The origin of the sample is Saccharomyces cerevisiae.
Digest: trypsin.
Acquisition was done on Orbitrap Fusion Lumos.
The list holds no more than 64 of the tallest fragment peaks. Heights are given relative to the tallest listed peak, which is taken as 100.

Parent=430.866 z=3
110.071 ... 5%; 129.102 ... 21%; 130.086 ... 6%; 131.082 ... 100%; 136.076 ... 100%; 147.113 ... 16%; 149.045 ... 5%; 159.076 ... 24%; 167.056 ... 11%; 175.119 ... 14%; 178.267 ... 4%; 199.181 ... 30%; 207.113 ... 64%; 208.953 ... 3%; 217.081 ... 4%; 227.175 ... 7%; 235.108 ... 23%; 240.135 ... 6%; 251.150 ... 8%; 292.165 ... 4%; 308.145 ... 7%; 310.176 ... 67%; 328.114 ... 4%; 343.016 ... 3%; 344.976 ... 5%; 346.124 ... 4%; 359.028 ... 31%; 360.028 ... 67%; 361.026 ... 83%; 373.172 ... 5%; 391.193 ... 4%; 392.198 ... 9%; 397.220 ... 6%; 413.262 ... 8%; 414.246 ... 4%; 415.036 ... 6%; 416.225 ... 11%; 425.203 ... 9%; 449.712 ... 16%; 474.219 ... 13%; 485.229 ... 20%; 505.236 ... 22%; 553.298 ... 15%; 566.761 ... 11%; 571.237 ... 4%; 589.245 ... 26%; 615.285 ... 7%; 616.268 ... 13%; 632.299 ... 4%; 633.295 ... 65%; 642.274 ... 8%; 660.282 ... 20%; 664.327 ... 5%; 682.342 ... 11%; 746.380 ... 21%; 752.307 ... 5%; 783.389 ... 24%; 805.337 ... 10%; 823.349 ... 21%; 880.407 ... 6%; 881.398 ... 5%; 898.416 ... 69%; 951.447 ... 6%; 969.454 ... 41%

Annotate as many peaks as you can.
129.10	y1-H2O+
130.09	y1-NH3+
131.08	a2+
136.08	imm. Y
147.11	y1+
159.08	b2+
207.11	internal AY-CO
217.08	internal N(+0.98)T
235.11	internal AY
292.17	y2-H2O+
310.18	y2+
328.11	internal N(+0.98)TE-H2O
346.12	internal N(+0.98)TE
373.17	internal EKD
392.20	y6++
425.20	y3+
449.71	y7++
474.22	internal N(+0.98)TEK
485.23	y8++
553.30	y4+
566.76	y9++
664.33	y5-H2O+
682.34	y5+
783.39	y6+
880.41	y7-H2O+
898.42	y7+
951.45	y8-H2O+
969.45	y8+

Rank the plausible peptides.
SAYAN(+0.98)TEKDYK (near certain)

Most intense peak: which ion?
Peak at m/z 136.076, assigned imm. Y: the immonium ion of tyrosine.

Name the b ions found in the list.
b2.